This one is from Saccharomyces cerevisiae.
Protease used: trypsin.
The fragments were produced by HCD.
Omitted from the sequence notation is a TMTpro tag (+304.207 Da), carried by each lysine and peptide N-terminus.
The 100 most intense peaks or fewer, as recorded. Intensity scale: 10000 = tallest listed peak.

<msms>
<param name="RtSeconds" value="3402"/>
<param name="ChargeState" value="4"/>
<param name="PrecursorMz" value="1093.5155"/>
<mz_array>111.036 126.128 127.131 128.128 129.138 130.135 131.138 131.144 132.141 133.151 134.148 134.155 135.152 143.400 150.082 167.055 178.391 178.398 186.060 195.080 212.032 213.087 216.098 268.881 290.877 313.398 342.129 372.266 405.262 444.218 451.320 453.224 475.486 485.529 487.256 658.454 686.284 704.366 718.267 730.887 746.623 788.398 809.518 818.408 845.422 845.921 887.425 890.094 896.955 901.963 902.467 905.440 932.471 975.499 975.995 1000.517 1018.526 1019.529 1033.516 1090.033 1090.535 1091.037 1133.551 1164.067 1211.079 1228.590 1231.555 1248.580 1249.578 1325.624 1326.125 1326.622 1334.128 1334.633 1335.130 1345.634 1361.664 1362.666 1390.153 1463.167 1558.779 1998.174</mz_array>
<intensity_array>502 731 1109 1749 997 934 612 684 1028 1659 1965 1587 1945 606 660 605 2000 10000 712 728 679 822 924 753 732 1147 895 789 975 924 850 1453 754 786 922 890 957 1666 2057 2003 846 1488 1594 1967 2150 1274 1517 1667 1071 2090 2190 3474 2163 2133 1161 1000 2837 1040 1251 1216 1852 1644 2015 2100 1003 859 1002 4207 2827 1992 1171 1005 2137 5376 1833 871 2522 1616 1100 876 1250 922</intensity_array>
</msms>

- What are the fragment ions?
  y1 451.320
y4 809.518
y4²⁺ 405.262
y10²⁺ 730.887
y11²⁺ 788.398
y12²⁺ 845.422
y13²⁺ 901.963
y14²⁺ 975.499
y16²⁺ 1090.033
y20²⁺ 1334.128
b4 704.366
b5 818.408
b6 905.440
b7 1018.526
b8 1133.551
b9 1248.580
b10 1361.664
y11-NH3 1558.779
y20-NH3²⁺ 1325.624
b6-H2O 887.425
b7-H2O 1000.517
b9-NH3 1231.555
int(PD) 213.087
int(NT) 216.098
int(PDE) 342.129
int(PDEFND) 718.267
tag reporter 126.128
tag reporter 127.131
tag reporter 128.128
tag reporter 129.138
tag reporter 130.135
tag reporter 131.138
tag reporter 131.144
tag reporter 132.141
tag reporter 133.151
tag reporter 134.148
tag reporter 134.155
tag reporter 135.152
y12²⁺ 13C 845.921
y13²⁺ 13C 902.467
y14²⁺ 13C 975.995
b7 13C 1019.529
y16²⁺ 13C 1090.535
y16²⁺ 13C2 1091.037
b9 13C 1249.578
y20-NH3²⁺ 13C 1326.125
y20-NH3²⁺ 13C2 1326.622
y20²⁺ 13C 1334.633
y20²⁺ 13C2 1335.130
b10 13C 1362.666

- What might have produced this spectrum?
  GNNNNSIDDINTQPDEFNDFLNDTSNSFDTTRK
Confidence: 99%

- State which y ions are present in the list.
  y1, y4, y10, y11, y12, y13, y14, y16 and y20.